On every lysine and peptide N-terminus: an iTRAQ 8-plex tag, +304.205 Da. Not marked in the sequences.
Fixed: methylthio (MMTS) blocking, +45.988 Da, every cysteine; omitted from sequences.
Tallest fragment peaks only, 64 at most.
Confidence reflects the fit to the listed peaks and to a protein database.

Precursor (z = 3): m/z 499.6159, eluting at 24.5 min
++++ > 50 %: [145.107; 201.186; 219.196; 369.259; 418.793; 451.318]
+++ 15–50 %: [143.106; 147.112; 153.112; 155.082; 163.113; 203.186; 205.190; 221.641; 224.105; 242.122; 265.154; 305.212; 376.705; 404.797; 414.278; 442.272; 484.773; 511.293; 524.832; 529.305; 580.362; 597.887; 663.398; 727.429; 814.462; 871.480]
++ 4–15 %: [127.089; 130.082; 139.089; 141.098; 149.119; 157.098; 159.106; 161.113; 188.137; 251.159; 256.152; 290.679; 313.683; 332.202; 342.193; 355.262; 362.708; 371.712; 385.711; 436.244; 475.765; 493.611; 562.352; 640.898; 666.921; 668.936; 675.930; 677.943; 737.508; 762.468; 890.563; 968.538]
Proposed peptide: HSPGSFEK
Probability correct: 99%
Molecular formula: C53[13C]14H105N17[15N]2O19
Calculated mass: 1495.8245 Da
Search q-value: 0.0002
Source protein: Multiple inositol polyphosphate phosphatase 1 (Lalb_Chr08g0231521, A0A6A4Q2K7)
Position in protein: 337-344
Stretches of unproven order: none
Peak assignments: [(221.64, "b(1)++"), (256.15, "b(2)-H2O++"), (265.15, "b(2)++"), (305.21, "tag ion"), (313.68, "b(3)++"), (342.19, "b(4)++"), (376.71, "b(5)-H2O++"), (385.71, "b(5)++"), (414.28, "a(1)"), (436.24, "y(5)++"), (442.27, "b(1)"), (451.32, "y(1)"), (475.77, "y(6)-H2O++"), (484.77, "y(6)++"), (493.61, "parent-H2O+++"), (511.29, "b(2)-H2O"), (529.31, "b(2)"), (562.35, "y(2)-H2O"), (580.36, "y(2)"), (727.43, "y(3)"), (814.46, "y(4)"), (871.48, "y(5)"), (968.54, "y(6)")]

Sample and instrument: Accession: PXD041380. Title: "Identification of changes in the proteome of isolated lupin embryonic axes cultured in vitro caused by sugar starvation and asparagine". The study covers Lupinus albus and Lupinus mutabilis. Axes ground in liquid nitrogen, Tris buffer extraction, TCA/acetone precipitation, FASP digestion, iTRAQ 8plex labelling, pooled, high-pH reversed-phase fractionation (25 fractions), LC-MS/MS on Q Exactive. Recorded for this sample: material: embryonic axes; time: 96 h in vitro culture; medium: Heller medium. The digestion used trypsin. Spectra from Q Exactive.